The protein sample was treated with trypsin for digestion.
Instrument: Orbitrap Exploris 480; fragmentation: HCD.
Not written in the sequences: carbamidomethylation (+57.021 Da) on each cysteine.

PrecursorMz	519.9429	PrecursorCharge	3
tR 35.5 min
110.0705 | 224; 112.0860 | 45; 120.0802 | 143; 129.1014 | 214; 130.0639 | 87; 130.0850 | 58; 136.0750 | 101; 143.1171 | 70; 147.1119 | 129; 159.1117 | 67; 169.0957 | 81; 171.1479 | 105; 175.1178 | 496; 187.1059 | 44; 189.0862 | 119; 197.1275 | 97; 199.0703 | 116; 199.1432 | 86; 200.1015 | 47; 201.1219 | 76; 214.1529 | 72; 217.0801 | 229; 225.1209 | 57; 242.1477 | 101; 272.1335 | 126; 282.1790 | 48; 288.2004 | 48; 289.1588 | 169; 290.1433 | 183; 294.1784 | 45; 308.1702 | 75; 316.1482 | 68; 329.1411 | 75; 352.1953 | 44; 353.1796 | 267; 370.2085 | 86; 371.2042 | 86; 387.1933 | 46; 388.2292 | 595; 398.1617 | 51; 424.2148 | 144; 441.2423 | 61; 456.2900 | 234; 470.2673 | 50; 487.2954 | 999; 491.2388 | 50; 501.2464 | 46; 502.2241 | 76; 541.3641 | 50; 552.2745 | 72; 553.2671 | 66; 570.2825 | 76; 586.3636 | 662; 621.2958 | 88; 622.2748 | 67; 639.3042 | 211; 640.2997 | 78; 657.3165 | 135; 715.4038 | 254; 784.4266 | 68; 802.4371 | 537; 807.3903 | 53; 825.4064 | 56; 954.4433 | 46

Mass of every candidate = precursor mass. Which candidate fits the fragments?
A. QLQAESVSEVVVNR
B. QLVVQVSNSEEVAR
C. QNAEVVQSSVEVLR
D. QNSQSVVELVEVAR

Answer: A

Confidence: firm
Peak assignments:
- immonium R-NH3, 112.0860
- int SV-CO, 159.1117
- int SV-H2O, 169.0957
- int VV-CO, 171.1479
- y_1, 175.1178
- int SV, 187.1059
- int ES-CO, 189.0862
- int ES-H2O, 199.0703
- int VV, 199.1432
- int QA, 200.1015
- a_2, 214.1529
- int ES, 217.0801
- b_2-NH3, 225.1209
- b_2, 242.1477
- y_2-NH3, 272.1335
- y_2, 289.1588
- int ESV, 316.1482
- int QAE, 329.1411
- b_3-H2O, 352.1953
- b_3-NH3, 353.1796
- b_3, 370.2085
- y_3-NH3, 371.2042
- y_3, 388.2292
- b_4-NH3, 424.2148
- b_4, 441.2423
- y_4-NH3, 470.2673
- y_4, 487.2954
- b_5-H2O, 552.2745
- b_5, 570.2825
- y_5, 586.3636
- b_6-H2O, 639.3042
- b_6, 657.3165
- y_6, 715.4038
- y_7-H2O, 784.4266
- y_7, 802.4371
- b_8-H2O, 825.4064
- b_9-H2O, 954.4433